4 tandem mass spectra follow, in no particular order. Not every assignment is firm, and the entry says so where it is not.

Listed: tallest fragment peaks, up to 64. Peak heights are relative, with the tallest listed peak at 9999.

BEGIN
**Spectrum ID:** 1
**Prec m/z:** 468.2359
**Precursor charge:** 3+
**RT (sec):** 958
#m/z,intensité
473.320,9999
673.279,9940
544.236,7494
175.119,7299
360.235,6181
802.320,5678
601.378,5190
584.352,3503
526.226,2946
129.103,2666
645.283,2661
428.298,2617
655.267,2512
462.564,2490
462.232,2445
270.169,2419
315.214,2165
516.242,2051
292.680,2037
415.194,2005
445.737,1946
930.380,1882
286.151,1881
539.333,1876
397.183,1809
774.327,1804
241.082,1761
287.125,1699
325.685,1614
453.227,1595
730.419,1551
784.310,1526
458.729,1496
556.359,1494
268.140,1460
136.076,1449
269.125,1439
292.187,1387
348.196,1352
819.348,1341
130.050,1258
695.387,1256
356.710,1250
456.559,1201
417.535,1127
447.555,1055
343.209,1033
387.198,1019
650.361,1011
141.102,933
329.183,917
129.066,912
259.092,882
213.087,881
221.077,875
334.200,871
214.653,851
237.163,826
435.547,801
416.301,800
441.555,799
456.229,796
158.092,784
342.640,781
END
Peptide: EREEEEQLK[Carbamidomethyl]R
Estimated confidence: 90%
Elemental formula: C56H95N19O23
What each peak is: y1 +R at 175.12 | y2 +K[Carbamidomethyl] at 360.24 | y3 +L at 473.32 | y3^2+ at 237.16 | y4 +Q at 601.38 | y5 +E at 730.42 | b2 +ER at 286.15 | b3 +E at 415.19 | b4 +E at 544.24 | b5 +E at 673.28 | b6 +E at 802.32 | b7 +Q at 930.38 | y1-NH3 at 158.09 | y2-NH3 at 343.21 | y4-NH3 at 584.35 | y4-NH3^2+ at 292.68 | y5-H2O^2+ at 356.71 | b2-H2O at 268.14 | b2-NH3 at 269.13 | b3-H2O at 397.18 | b4-H2O at 526.23 | b5-H2O at 655.27 | b6-H2O at 784.31 | a3 at 387.20 | a4 at 516.24 | a5 at 645.28 | a6 at 774.33 | prec-H2O^3+ at 462.23 | prec-NH3^3+ at 462.56 | EE-H2O internal at 241.08 | EE internal at 259.09

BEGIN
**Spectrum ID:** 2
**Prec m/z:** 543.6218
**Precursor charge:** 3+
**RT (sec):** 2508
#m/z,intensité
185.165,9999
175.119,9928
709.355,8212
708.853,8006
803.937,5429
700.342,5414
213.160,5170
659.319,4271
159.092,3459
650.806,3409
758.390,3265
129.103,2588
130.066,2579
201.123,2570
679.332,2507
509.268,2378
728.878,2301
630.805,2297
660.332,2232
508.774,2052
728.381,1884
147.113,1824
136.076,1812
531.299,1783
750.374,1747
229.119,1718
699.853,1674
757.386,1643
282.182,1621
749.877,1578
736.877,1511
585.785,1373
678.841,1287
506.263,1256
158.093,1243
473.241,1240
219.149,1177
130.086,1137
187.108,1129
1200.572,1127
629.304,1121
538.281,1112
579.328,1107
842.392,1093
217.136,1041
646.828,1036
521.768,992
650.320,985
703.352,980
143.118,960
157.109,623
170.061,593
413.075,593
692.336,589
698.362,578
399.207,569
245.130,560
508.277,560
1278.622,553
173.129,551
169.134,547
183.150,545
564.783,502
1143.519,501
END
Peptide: LVVFELENFQGRR with a sodium ion in place of a proton (+21.982 Da) (unlocalised)
Estimated confidence: 40%
What each peak is: y1 +R at 175.12 | y9^2+ at 585.79 | y10^2+ +F at 659.32 | y11^2+ +V at 708.85 | y12^2+ +V at 758.39 | b2 +LV at 213.16 | y1-H2O at 157.11 | y1-NH3 at 158.09 | y10-H2O^2+ at 650.32 | y10-NH3^2+ at 650.81 | y11-H2O^2+ at 699.85 | y11-NH3^2+ at 700.34 | y12-NH3^2+ at 749.88 | a2 at 185.17 | y11^2+ isotope at 709.36 | y12-NH3^2+ isotope at 750.37

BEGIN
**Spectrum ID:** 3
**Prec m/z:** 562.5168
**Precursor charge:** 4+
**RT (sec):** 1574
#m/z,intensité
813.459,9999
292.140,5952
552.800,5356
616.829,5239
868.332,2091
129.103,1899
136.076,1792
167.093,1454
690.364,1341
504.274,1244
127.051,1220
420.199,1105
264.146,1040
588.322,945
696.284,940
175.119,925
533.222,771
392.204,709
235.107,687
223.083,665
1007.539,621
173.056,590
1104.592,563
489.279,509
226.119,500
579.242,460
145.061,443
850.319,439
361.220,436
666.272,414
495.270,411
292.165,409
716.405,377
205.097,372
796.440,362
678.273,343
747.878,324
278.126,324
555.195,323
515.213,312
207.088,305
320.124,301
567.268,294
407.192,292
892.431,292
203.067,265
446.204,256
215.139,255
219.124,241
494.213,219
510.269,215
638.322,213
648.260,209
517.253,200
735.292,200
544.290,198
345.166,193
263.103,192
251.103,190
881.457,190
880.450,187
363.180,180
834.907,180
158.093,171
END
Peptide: GDYKDSSDFGAPH[Carbamidomethyl]PQVQSVR
Estimated confidence: 90%
Elemental formula: C96H143N29O34
What each peak is: y1 +R at 175.12 | y3 +SV at 361.22 | y4 +Q at 489.28 | y6 +QV at 716.41 | y7 +P at 813.46 | y8 +H[Carbamidomethyl] at 1007.54 | y8^2+ at 504.27 | y9 +P at 1104.59 | y9^2+ at 552.80 | y10^2+ +A at 588.32 | y11^2+ +G at 616.83 | y12^2+ +F at 690.36 | y13^2+ +D at 747.88 | y15^2+ +SS at 834.91 | y16^2+ +D at 892.43 | b2 +GD at 173.06 | b5 +YKD at 579.24 | b6 +S at 666.27 | b8 +SD at 868.33 | y1-NH3 at 158.09 | y7-NH3 at 796.44 | y8-H2O^2+ at 495.27 | y9-NH3^2+ at 544.29 | b4-H2O at 446.20 | b6-H2O at 648.26 | b7-H2O at 735.29 | b8-H2O at 850.32 | a2 at 145.06 | DS internal at 203.07 | FG internal at 205.10 | PQ internal at 226.12 | DF-CO internal at 235.11 | DF internal at 263.10 | PH[Carbamidomethyl]-CO internal at 264.15 | PH[Carbamidomethyl] internal at 292.14 | YK internal at 292.17 | DFG internal at 320.12 | APH[Carbamidomethyl] internal at 363.18 | DYK internal at 407.19 | H[Carbamidomethyl]PQ internal at 420.20 | PH[Carbamidomethyl]PQ internal at 517.25 | Imm-Y at 136.08

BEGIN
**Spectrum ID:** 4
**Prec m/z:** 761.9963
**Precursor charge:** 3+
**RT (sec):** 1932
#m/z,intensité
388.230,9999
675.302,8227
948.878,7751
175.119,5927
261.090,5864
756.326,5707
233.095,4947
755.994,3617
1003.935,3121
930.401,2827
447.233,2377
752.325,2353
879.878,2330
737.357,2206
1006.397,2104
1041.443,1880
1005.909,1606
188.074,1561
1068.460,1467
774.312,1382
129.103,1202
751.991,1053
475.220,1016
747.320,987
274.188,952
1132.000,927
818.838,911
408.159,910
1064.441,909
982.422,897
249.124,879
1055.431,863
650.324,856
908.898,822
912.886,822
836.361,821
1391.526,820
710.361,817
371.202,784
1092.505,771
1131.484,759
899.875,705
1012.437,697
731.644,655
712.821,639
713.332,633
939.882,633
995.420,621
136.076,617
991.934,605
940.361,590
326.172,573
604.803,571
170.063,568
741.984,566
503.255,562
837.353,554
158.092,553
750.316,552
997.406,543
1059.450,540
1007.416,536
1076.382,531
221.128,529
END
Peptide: no confident match

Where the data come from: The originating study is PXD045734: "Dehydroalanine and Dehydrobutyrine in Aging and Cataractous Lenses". Biological source: Homo sapiens. Digestion protease: trypsin. Measured on Q Exactive (HCD).